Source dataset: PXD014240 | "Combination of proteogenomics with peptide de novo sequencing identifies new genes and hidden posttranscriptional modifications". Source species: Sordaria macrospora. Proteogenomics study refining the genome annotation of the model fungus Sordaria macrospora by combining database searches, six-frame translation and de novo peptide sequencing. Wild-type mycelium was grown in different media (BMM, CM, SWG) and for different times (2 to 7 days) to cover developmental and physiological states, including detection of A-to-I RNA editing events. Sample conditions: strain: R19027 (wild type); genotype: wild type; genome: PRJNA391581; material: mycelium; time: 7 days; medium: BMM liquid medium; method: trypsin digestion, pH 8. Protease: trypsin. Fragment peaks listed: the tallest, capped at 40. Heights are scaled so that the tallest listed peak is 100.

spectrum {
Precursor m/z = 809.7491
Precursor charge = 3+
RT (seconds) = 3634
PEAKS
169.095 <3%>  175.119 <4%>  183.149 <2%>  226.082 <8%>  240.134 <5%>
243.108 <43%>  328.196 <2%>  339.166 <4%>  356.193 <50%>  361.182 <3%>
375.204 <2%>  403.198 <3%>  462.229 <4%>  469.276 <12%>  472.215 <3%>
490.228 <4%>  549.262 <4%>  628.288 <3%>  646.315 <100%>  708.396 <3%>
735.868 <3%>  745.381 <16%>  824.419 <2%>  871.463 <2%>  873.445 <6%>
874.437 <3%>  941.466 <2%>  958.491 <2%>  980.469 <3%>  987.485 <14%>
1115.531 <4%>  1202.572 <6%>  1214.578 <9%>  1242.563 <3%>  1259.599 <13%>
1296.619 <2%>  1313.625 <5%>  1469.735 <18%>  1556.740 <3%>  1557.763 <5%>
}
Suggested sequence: NQIIPAAYSPLGSQNQVPSTGER
Est. probability: 0.99
Runners-up: -
Mods: none; Chemical formula: C104H167N31O36; Precursor mass error: +2.7 ppm; Bonds covered: 17 of 22; Source protein: NADP-dependent oxidoreductase domain-containing protein (SMACR_05610, A0A8S8ZPD0); Location: 214-236; Protein's organism: Sordaria macrospora; Order not shown by the fragments: N1-Q2, P5-A7, P10-L11, G21-E22
Peak annotations: 169.095 internal-PA | 175.119 y1 | 226.082 b2-NH3 | 240.134 internal-PAA | 243.108 b2 | 328.196 a3 | 339.166 b3-NH3 | 356.193 b3 | 361.182 y3 | 403.198 internal-PAAY | 462.229 y4 | 469.276 b4 | 490.228 internal-PAAYS | 549.262 y5 | 646.315 y6 | 708.396 b7 | 745.381 y7 | 871.463 b8 | 873.445 y8 | 941.466 b9-NH3 | 958.491 b9 | 987.485 y9 | 1115.531 y10 | 1202.572 y11 | 1242.563 y12-NH3 | 1259.599 y12 | 1469.735 y14